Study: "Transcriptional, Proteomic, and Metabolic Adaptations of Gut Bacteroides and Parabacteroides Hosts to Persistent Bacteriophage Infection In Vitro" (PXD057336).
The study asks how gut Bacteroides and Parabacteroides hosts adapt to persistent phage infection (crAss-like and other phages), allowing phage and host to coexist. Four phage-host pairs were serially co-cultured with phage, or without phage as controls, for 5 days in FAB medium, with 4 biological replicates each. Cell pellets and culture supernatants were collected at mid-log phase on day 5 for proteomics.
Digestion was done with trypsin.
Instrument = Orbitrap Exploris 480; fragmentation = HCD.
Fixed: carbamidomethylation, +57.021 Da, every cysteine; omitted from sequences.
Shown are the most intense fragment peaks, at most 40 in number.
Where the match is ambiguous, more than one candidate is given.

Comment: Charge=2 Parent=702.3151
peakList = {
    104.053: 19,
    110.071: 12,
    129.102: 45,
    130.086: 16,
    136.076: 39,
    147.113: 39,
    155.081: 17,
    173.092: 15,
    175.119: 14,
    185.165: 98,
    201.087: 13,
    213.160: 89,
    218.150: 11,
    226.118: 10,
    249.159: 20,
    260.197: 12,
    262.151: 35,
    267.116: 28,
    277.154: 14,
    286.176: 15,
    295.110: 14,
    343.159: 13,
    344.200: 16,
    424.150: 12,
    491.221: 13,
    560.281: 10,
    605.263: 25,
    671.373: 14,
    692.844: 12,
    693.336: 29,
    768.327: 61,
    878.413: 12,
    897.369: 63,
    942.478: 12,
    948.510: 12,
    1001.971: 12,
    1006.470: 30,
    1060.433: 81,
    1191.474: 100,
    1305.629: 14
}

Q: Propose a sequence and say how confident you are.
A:
  VIMYEYNGGDSR	99%

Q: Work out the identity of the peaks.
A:
175.119	y1+ +R
262.151	y2+ +S
491.221	y5+ +GGD
605.263	y6+ +N
768.327	y7+ +Y
897.369	y8+ +E
1060.433	y9+ +Y
1191.474	y10+ +M
213.160	b2+ +VI
344.200	b3+ +M
185.165	a2+
267.116	int MY-CO
295.110	int MY
424.150	int MYE
104.053	imm(M)
136.076	imm(Y)

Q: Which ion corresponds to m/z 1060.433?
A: m/z 1060.433 corresponds to y9+, i.e. the last 9 residues (YEYNGGDSR), charge 1+.